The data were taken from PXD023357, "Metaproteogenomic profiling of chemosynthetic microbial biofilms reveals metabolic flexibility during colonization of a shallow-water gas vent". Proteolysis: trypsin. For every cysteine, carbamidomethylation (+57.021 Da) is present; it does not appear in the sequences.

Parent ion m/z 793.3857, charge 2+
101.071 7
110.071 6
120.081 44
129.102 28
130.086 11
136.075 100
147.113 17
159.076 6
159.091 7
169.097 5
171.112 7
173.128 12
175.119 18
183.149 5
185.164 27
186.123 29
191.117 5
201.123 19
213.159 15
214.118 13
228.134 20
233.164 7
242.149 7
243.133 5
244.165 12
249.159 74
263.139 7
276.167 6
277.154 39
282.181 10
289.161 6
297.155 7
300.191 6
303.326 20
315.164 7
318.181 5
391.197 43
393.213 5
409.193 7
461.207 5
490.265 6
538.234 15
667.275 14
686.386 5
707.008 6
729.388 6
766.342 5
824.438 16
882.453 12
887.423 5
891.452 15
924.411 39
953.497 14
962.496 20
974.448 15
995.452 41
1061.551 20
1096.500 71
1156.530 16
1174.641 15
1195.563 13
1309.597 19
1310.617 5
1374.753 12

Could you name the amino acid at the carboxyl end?
K (lysine).

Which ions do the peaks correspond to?
129.102 [y1-18] | 130.086 [y1-17] | 136.075 [Y immonium] | 147.113 [y1] | 159.076 [internal GT] | 173.128 [internal VT-28] | 186.123 [internal NV-28] | 201.123 [internal VT] | 214.118 [internal NV] | 228.134 [internal LN] | 249.159 [a2] | 277.154 [b2] | 297.155 [internal NVT-18] | 315.164 [internal NVT] | 391.197 [b3] | 409.193 [y3] | 490.265 [b4] | 538.234 [y4] | 667.275 [y5] | 766.342 [y6] | 924.411 [y8] | 995.452 [y9] | 1096.500 [y10] | 1195.563 [y11]

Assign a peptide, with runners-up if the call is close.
{"YLNVTAGTVEEMMK": 0.99}

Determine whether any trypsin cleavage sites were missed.
The peptide contains none.

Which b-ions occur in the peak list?
b2, b3 and b4.

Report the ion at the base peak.
What appears at m/z 136.075 is Y immonium, namely the immonium ion of tyrosine.